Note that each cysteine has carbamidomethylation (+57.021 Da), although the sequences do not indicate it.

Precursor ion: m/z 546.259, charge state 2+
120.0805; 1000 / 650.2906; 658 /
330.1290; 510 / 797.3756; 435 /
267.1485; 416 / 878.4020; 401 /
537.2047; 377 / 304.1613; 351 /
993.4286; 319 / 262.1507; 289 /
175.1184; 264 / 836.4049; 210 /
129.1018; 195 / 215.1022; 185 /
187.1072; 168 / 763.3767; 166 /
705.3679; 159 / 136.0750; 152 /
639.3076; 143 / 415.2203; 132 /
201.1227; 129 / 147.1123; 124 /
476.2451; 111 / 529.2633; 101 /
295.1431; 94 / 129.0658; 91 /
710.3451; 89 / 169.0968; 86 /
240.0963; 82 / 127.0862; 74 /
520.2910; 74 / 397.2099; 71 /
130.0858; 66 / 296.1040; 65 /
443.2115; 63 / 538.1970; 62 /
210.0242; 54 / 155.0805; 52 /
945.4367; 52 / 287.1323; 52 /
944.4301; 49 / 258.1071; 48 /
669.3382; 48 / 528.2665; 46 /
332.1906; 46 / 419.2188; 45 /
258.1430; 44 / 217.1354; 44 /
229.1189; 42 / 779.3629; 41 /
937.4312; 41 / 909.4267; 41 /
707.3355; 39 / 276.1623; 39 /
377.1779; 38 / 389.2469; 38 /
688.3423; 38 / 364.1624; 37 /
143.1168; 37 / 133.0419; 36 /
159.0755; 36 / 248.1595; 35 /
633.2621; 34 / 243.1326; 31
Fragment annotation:
y1: 147.1123
y3: 332.1906
y4: 419.2188
y5: 476.2451
y6: 639.3076
y7: 710.3451
y8: 797.3756
b2: 295.1431
y1-H2O: 129.1018
y1-NH3: 130.0858
y2-NH3: 258.1430
y8-H2O: 779.3629
b3-H2O: 364.1624
a2: 267.1485
Imm-F: 120.0805
Imm-Y: 136.0750
Potential peptides:
#1 FFSAYGSGQK (confidence 99%)
Monoisotopic mass: 1090.5084 Da | Explained intensity: 33% | From protein: Small ribosomal subunit protein mS23 (Mrps23, G3H1E0) | Residues: 74-83 | Taxon: Cricetulus griseus | Precursor neutral mass: 1090.503 Da
Probably mixed in: EQMGQMLTR (2+), giving y1 175.1184, b2 258.1071, y3 389.2469, y4 520.2910, y6 705.3679, y7 836.4049

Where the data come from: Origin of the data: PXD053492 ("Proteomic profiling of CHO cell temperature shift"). Source organism: Cricetulus griseus. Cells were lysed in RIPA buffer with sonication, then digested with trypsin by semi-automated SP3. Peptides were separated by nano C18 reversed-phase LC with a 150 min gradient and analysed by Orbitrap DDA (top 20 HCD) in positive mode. Experimental condition: strain: CHO-K1 (monoclonal antibody producing); material: cells; medium: SFM-II; treatment: 37 °C (no shift). Proteins were cut into peptides with trypsin. Setup: Orbitrap Eclipse, HCD.